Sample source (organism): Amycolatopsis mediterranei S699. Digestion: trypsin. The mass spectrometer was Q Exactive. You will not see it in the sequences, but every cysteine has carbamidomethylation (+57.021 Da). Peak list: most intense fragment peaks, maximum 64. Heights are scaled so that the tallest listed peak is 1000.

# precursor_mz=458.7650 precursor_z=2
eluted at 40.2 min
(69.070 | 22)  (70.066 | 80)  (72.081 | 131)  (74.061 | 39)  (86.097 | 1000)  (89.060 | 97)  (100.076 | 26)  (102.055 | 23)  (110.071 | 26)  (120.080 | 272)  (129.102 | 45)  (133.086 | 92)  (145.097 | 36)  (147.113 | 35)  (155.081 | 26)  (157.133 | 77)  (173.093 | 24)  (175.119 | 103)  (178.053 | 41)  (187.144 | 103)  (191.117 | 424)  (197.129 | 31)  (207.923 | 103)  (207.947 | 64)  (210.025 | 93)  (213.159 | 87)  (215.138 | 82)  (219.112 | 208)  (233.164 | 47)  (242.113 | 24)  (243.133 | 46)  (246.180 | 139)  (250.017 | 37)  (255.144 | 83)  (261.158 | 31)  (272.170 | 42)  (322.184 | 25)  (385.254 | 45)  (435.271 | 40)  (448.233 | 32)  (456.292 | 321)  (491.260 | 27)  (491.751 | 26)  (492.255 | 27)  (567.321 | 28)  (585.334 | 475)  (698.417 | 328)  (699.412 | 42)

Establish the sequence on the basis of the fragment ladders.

The precursor ion at m/z 458.7650 carries charge 2+, so its neutral mass is 915.515 Da.

y series read C-terminus first; origin at water plus a proton (19.018):
y1 175.119: +156.101 = R
y2 272.170: +97.051 = P
y3 385.254: +113.084 = L/I
y4 456.292: +71.038 = A
y5 585.334: +129.042 = E
y6 698.417: +113.083 = L/I
MH+ - last y ion: 218.11 = a gap consistent with A + F

From these steps alone: [218.11]LEALPR. I and L are not distinguished.

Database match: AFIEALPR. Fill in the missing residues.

218.11 Da is AF, whose residues add up to 218.106.
Its calculated mass is 915.518 Da, and the precursor gives 915.515.

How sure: very high, 99%
Peak annotations: [(86.10, "immonium L/I"), (585.33, "y5"), (191.12, "a2"), (698.42, "y6"), (456.29, "y4"), (120.08, "immonium F"), (219.11, "b2"), (175.12, "y1"), (255.14, "y2-NH3"), (215.14, "int(IE-CO)"), (70.07, "immonium P"), (233.16, "int(FI-CO)"), (243.13, "int(IE)"), (385.25, "y3"), (272.17, "y2"), (261.16, "int(FI)"), (567.32, "y5-H2O"), (102.06, "immonium E")]